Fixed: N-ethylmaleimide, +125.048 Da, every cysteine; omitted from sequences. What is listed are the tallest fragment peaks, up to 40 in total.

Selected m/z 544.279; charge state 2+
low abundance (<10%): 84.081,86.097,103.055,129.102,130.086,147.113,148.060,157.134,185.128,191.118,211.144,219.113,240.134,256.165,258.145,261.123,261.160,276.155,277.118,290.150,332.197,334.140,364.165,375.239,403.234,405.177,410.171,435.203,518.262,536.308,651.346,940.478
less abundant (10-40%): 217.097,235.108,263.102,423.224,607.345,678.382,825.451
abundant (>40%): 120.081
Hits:
1. FDFAAIFEK: confident, 99%
Modifications: none; Bonds covered: 8 of 8; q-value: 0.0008; Observed mass: 1086.543 Da
Peak assignments:
* 84.081 = imm. K-NH3
* 86.097 = imm. L/I
* 120.081 = imm. F
* 129.102 = y1-H2O
* 130.086 = y1-NH3
* 147.113 = y1
* 157.134 = internal AI-CO
* 185.128 = internal AI
* 191.118 = internal FA-CO
* 219.113 = internal FA
* 235.108 = a2
* 256.165 = internal AAI
* 258.145 = y2-H2O
* 261.160 = internal IF
* 263.102 = b2
* 276.155 = y2
* 277.118 = internal FE
* 290.150 = internal FAA
* 332.197 = internal AIF
* 334.140 = internal DFA
* 403.234 = internal FAAI
* 405.177 = internal DFAA
* 410.171 = b3
* 423.224 = y3
* 536.308 = y4
* 607.345 = y5
* 678.382 = y6
* 825.451 = y7
* 940.478 = y8

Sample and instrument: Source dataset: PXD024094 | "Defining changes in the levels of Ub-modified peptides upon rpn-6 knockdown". Source organism: Caenorhabditis elegans. Sample details: material: whole worms; genotype: wild type; time: day 5 of adulthood; extract: diGly (K-ε-GG) peptide enrichment; treatment: vector RNAi (control). Protease used: trypsin. Which instrument and fragmentation? Q Exactive HF and HCD.